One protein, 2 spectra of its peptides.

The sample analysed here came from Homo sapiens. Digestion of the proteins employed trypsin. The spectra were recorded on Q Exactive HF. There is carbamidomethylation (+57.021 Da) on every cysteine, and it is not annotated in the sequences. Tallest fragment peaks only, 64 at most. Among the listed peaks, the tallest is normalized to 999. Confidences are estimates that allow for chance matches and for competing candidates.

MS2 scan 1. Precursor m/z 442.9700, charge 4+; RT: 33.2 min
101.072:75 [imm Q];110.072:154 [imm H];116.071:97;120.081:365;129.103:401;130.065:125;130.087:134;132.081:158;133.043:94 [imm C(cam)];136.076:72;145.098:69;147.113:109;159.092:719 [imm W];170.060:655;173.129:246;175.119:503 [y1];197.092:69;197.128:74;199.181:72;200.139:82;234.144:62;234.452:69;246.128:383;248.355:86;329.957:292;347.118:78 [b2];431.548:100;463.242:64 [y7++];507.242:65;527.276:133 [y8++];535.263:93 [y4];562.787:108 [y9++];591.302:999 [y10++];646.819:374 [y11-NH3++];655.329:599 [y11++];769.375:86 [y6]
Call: WCLQGAQRPHCSLR
Match confidence: fairly confident

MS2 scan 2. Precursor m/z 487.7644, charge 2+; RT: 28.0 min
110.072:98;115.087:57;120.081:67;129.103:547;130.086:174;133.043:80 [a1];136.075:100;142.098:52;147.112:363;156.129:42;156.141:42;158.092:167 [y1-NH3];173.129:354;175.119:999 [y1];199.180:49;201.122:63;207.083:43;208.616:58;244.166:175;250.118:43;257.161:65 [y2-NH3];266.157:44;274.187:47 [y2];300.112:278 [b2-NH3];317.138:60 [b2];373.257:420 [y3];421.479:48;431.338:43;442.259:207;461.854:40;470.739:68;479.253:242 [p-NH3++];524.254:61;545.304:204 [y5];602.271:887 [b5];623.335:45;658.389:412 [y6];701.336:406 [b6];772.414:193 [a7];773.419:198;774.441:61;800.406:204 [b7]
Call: CRLGDVVR
Match confidence: confident

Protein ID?
GH3 domain-containing protein (GHDC, Q8N2G8).

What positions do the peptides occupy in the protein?
WCLQGAQRPHCSLR (72-85), CRLGDVVR (362-369).

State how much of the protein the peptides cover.
Residue count: 22 covered of 530 total (4%).